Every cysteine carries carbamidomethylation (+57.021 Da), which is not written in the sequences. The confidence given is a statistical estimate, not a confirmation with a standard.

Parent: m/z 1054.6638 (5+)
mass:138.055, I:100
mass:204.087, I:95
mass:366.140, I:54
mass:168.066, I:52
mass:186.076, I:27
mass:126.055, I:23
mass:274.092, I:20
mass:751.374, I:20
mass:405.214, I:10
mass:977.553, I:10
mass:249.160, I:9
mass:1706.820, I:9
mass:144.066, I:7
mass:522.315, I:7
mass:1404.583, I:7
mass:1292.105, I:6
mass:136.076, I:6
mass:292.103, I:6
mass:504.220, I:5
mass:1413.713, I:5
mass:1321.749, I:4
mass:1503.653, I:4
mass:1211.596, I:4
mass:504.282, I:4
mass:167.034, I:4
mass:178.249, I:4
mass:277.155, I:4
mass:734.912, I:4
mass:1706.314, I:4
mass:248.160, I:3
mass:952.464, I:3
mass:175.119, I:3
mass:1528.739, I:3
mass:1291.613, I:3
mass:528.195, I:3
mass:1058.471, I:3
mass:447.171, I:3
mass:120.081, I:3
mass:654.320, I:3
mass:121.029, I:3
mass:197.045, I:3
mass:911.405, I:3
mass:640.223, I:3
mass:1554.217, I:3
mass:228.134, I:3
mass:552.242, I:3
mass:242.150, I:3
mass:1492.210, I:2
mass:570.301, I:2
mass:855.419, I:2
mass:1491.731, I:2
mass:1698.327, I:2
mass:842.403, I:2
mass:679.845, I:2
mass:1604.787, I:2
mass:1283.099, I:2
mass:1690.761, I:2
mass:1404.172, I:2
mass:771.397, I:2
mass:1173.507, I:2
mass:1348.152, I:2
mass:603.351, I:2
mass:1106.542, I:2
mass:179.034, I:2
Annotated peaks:
imm. F: 120.08
ox HexNAc fragment: 138.06
ox HexNAc fragment: 144.07
ox HexNAc-2H2O: 168.07
y1: 175.12
ox HexNAc-H2O: 186.08
ox HexNAc: 204.09
b2: 228.13
int QI: 242.15
ox HexHexNAc: 366.14
y4: 522.32
ox Hex2HexNAc: 528.20
y8: 977.55
y21++: 1211.60
y22-NH3++: 1283.10
y22++: 1291.61
y22++ isotope: 1292.11
y23++: 1348.15
y12: 1413.71
y13: 1528.74
Y0++: 1604.79
Y1++: 1706.31
Y1++ isotope: 1706.82
Best candidate: INGTQICPNDLVAFHDFSSDLENVPHLR plus an N-glycan near 2061 Da; its composition is open, 0.90
Neutral mass: 5268.283 Da

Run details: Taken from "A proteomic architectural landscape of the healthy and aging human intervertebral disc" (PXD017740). Species: Homo sapiens. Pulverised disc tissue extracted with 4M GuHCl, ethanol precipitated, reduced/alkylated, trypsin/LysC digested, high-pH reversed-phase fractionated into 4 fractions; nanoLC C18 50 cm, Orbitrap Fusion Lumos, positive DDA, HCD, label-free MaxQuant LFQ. Conditions of this sample: material: intervertebral disc; extract: 4M guanidine hydrochloride extract, tryptic peptides; fraction: high pH reversed-phase fraction 2. The protein sample was treated with trypsin for digestion. MS instrument: Orbitrap Fusion Lumos | fragmentation: HCD.